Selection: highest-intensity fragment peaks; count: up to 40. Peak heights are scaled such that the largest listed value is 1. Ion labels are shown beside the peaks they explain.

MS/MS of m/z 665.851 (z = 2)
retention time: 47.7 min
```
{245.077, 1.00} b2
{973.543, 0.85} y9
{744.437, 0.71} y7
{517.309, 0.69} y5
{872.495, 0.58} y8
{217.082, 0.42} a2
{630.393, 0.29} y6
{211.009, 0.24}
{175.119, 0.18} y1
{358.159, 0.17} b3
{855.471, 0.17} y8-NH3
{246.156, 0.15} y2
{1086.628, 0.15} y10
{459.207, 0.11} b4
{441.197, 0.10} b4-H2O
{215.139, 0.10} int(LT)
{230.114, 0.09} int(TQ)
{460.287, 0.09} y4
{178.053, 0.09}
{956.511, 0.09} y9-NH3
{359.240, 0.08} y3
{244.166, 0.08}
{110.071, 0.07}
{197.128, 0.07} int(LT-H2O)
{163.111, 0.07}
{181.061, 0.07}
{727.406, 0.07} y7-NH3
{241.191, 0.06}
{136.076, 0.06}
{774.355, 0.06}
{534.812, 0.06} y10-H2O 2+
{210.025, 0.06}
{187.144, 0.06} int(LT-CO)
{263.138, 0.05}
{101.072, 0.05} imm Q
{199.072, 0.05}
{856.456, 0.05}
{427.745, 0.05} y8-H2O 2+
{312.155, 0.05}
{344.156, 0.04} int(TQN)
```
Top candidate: DELTQNLGTIAR - near certain
Modifications: none
Theoretical neutral mass: 1329.6888 Da
Explained intensity: 86%
Cleavages seen: 10 of 11

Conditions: Digestion: trypsin. Acquired on Q Exactive with HCD.